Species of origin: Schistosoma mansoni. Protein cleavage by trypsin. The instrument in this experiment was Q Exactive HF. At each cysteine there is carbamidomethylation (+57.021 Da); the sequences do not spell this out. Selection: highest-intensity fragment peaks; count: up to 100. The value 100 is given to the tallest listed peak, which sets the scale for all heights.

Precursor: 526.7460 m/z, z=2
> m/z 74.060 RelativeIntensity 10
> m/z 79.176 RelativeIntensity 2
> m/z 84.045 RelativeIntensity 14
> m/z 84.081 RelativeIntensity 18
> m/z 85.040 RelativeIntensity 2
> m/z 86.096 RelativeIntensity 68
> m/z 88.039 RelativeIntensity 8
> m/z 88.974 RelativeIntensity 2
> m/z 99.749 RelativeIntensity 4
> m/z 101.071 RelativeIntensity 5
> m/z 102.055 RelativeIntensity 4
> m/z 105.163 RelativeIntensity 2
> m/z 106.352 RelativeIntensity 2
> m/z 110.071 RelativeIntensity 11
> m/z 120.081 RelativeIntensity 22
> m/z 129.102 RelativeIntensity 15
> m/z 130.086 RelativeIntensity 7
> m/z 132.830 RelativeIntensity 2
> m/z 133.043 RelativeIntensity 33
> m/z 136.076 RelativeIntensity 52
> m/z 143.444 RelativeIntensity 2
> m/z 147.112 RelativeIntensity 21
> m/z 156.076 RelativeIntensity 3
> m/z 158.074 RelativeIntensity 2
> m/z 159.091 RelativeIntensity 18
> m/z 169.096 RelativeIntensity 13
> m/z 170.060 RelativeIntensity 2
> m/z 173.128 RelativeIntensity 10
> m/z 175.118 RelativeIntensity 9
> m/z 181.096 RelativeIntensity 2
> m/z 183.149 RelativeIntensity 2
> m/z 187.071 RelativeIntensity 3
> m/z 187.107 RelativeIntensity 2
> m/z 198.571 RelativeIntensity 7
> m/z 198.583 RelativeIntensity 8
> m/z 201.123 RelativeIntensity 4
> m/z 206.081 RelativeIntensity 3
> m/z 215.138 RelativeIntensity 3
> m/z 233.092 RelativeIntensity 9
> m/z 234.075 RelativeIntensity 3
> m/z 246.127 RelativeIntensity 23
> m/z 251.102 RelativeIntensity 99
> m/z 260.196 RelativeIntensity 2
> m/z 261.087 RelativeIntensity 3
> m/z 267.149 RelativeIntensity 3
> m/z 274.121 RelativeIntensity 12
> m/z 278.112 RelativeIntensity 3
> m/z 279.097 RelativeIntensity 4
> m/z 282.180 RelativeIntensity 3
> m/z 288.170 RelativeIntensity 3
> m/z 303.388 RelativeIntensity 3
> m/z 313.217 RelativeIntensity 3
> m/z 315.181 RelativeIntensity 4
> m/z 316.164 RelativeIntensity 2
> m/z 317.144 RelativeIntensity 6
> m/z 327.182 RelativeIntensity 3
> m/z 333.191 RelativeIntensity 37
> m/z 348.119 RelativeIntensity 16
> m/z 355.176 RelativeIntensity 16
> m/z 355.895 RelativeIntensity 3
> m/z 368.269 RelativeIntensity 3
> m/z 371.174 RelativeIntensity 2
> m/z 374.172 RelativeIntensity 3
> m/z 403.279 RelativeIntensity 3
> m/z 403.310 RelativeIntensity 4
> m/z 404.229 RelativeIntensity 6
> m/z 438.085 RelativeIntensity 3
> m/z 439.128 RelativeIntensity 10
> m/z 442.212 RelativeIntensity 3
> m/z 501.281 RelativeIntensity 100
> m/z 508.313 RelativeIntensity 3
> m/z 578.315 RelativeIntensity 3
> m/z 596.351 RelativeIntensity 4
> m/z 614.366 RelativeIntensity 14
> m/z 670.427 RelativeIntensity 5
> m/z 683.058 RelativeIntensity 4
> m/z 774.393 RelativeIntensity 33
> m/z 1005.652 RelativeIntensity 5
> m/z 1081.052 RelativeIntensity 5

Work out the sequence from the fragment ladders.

The 2+ precursor at m/z 526.7460 corresponds to a neutral mass of 1051.477 Da.

The y-ion series, read from the C-terminus, with a start of 19.018 (water plus a proton):
y1 147.112: +128.094 = K
y2 333.191: +186.079 = W
y3 404.229: +71.038 = A
y4 501.281: +97.052 = P
y5 614.366: +113.085 = L/I
y6 774.393: +160.027 = C(+57.02)
Final y -> MH+: 278.09 = tentatively D + Y, or F + M, or M + M(+15.99), order unknown

The b-ion series, read from the N-terminus, with a start of 1.007 (one proton):
b2 279.097: +278.090 = tentatively D + Y, or F + M, or M + M(+15.99), order unknown
b3 439.128: +160.031 = C(+57.02)

Reading, N- to C-terminus: (278.090 Da)CLPAWK (unresolved stretches are given as masses). L = Leu or Ile.

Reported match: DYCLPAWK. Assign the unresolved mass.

278.090 = DY (calculated 278.090)
Calculated mass 1051.480 Da; observed 1051.477 Da.

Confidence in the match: very likely
Assigned peaks: 84.081 K-NH3 immonium | 86.096 L/I immonium | 88.039 a1 | 129.102 y1-H2O | 130.086 y1-NH3 | 133.043 C(cam) immonium | 136.076 Y immonium | 147.112 y1 | 159.091 W immonium | 169.096 int PA | 246.127 int CL-CO | 251.102 a2 | 261.087 b2-H2O | 274.121 int CL | 279.097 b2 | 282.180 int LPA | 315.181 y2-H2O | 316.164 y2-NH3 | 333.191 y2 | 355.176 int PAW | 371.174 int CLP | 404.229 y3 | 439.128 b3 | 442.212 int CLPA | 501.281 y4 | 614.366 y5 | 774.393 y6